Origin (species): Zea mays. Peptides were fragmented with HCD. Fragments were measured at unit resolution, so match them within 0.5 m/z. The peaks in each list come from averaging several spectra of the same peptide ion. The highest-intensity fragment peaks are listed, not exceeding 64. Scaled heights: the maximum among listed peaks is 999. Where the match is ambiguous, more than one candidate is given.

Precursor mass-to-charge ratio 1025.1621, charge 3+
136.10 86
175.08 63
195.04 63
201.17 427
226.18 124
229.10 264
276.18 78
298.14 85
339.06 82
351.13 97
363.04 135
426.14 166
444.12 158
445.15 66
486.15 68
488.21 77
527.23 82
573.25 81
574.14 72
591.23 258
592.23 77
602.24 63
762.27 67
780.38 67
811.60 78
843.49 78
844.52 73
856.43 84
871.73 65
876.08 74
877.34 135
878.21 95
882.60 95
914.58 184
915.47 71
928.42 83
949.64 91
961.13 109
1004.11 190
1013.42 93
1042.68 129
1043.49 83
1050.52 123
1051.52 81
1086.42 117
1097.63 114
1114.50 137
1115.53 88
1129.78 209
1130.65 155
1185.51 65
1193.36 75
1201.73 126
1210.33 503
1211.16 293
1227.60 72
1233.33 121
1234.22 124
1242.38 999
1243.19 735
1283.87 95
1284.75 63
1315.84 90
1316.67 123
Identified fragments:
136.10: immonium Y
201.17: a2
229.10: b2
276.18: y2-H2O
298.14: b3-H2O
351.13: y3
426.14: b4-H2O
444.12: b4
445.15: b4 iso1
488.21: y4
573.25: b5-H2O
591.23: b5
592.23: b5 iso1
602.24: y5
811.60: y16 2+
843.49: y8
876.08: y17 2+
961.13: y19 2+
1013.42: y10
1042.68: y20 2+
1086.42: y21 2+
1114.50: y11
1115.53: y11 iso1
1129.78: y22 2+
1210.33: b11
1211.16: b11 iso1
1227.60: y12
1242.38: y24 2+
1315.84: y25 2+
Peptide call: DISQM[Oxidation]PQSSYGIEGLSHITVAGALNHGM[Oxidation]K [confident, 99%]
Modified residues: oxidation on M5 and oxidation on M28 | Formula: C130H209N37O45S2 | Intensity explained: 55% | Bonds covered: 17 of 28 | Organism: Zea mays